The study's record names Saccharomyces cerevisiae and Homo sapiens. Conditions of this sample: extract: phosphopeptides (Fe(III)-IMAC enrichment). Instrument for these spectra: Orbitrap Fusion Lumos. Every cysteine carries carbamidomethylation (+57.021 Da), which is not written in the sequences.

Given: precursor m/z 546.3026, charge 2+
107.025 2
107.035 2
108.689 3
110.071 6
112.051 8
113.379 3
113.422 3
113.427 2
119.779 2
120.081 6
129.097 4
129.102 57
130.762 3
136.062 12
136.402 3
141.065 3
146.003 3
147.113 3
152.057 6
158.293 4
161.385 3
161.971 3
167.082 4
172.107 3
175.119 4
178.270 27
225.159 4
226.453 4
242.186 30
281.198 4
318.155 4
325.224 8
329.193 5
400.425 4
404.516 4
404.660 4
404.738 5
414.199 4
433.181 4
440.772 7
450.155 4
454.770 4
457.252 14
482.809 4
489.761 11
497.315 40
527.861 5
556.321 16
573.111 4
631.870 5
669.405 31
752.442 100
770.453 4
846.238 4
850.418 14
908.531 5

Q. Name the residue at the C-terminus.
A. R (arginine).

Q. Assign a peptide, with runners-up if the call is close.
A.
#1 LKT(+79.97)LVQGPR 99%

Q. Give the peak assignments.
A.
* 175.119 = y_1
* 225.159 = b_2-NH3
* 242.186 = b_2
* 325.224 = b_3-H3PO4
* 329.193 = y_3
* 440.772 = y_8-H3PO4 2+
* 457.252 = y_4
* 489.761 = y_8 2+
* 497.315 = precursor-H3PO4 2+
* 556.321 = y_5
* 669.405 = y_6
* 752.442 = y_7-H3PO4
* 850.418 = y_7

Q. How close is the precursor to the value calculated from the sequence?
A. A theoretical m/z of 546.3023 puts the error at +0.6 ppm.

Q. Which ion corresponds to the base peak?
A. The signal at m/z 752.442 corresponds to y_7-H3PO4, namely the last 7 residues (TLVQGPR), charge 1+ after loss of phosphoric acid.

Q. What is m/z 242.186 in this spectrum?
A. At m/z 242.186 the ion is b_2, which denotes the first 2 residues (LK), charge 1+.